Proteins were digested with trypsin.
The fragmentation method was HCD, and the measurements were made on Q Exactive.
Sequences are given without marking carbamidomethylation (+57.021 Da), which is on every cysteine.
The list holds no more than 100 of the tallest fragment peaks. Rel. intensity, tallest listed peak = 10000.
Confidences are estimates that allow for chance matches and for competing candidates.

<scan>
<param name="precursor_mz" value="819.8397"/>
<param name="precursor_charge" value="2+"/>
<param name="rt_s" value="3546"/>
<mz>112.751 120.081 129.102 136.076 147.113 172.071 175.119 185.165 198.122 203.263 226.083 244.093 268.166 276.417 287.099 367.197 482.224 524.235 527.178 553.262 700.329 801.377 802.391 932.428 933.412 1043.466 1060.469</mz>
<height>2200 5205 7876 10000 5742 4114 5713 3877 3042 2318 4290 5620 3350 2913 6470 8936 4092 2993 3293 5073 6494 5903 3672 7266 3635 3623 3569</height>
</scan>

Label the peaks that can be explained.
  147.113 y1
  367.197 y3
  482.224 y4
  553.262 y5
  700.329 y6
  801.377 y7
  1060.469 y9
  287.099 b3
  129.102 y1-H2O
  172.071 internal GN
  226.083 internal NE-H2O
  244.093 internal NE
  120.081 imm(F)
  136.076 imm(Y)

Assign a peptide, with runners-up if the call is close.
DGNEYQMTFADGYK (prob. 0.99)

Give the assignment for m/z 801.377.
You are looking at y7 at m/z 801.377, which corresponds to the last 7 residues (TFADGYK), charge 1+.